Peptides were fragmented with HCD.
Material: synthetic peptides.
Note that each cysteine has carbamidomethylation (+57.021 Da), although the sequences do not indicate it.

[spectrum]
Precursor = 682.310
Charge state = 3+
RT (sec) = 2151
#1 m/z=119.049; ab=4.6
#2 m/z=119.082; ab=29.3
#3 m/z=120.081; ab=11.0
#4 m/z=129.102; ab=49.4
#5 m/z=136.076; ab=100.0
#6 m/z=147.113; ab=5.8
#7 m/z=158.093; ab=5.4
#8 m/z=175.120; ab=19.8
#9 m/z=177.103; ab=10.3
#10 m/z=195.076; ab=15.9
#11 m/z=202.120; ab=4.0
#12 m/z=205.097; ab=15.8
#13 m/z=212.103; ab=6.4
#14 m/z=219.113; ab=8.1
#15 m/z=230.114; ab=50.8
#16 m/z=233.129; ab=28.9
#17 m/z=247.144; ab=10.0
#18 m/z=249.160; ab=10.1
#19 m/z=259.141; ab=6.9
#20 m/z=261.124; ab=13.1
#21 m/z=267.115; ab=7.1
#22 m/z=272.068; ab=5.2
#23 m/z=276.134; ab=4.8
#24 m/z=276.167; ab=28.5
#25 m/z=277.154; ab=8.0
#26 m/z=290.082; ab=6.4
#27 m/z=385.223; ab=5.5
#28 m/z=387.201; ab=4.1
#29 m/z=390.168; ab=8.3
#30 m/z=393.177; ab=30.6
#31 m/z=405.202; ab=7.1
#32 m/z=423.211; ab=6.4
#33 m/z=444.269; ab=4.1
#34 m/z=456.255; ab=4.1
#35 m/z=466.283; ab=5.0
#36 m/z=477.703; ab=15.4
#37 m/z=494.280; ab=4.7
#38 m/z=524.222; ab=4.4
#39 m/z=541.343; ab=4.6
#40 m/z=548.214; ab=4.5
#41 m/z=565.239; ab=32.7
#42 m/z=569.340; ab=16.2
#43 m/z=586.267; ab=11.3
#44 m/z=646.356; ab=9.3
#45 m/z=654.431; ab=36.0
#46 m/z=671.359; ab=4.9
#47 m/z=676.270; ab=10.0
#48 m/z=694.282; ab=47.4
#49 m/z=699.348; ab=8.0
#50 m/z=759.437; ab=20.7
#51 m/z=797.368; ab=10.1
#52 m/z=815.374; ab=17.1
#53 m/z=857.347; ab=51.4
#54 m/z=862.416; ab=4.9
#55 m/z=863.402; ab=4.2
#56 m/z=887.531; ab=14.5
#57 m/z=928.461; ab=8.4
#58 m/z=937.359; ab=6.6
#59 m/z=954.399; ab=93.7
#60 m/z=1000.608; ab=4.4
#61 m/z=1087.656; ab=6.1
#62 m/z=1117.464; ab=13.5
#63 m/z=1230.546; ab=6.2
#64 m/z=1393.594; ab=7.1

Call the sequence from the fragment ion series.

The precursor, m/z 682.310 with charge state 3+, has neutral mass 2043.908 Da.

y series from the C-terminal end, starting value H2O + H+ (19.018):
y1 175.120: +156.102 = R
y2 276.167: +101.047 = T
y4 565.239: +289.072 = a gap that could be C(+57.02) + E
y5 694.282: +129.043 = E
y6 857.347: +163.065 = Y
y7 954.399: +97.052 = P
y8 1117.464: +163.065 = Y
y9 1230.546: +113.082 = L/I
Interval from the last y ion to the full peptide (MH+): 814.37 = a gap of unknown composition

b series, N-terminal residue first, counted from a proton (1.007):
b2 230.114: +229.107 = a gap that could be Q + T
b3 393.177: +163.063 = Y
b4 524.222: +131.045 = M
b6 815.374: +291.152 = a gap that could be K + Y
b7 928.461: +113.087 = L/I

That gives (229.107 Da)YM(291.152 Da)LYPYE(289.072 Da)TR; these steps do not settle the rest. Each L may be isoleucine.

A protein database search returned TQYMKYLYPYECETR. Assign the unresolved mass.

TQ weighs 229.106, for the gap of 229.107.
KY weighs 291.158, for the gap of 291.152.
C[Carbamidomethyl]E weighs 289.073, for the gap of 289.072.
Peptide mass: 2043.907 Da (calculated).

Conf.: secure
Ions assigned: 136.076 imm Y, 158.093 y1-NH3, 175.120 y1, 202.120 a2, 212.103 b2-H2O, 230.114 b2, 233.129 internal-YP-CO, 249.160 internal-YL-CO, 259.141 y2-NH3, 261.124 internal-YP, 272.068 internal-EC-H2O, 276.167 y2, 277.154 internal-YL, 290.082 internal-EC, 387.201 y3-H2O, 390.168 internal-PYE, 393.177 b3, 477.703 y7(2+), 524.222 b4, 548.214 y4-NH3, 565.239 y4, 586.267 internal-YMKY, 676.270 y5-H2O, 694.282 y5, 797.368 b6-H2O, 815.374 b6, 857.347 y6, 928.461 b7, 954.399 y7, 1117.464 y8, 1230.546 y9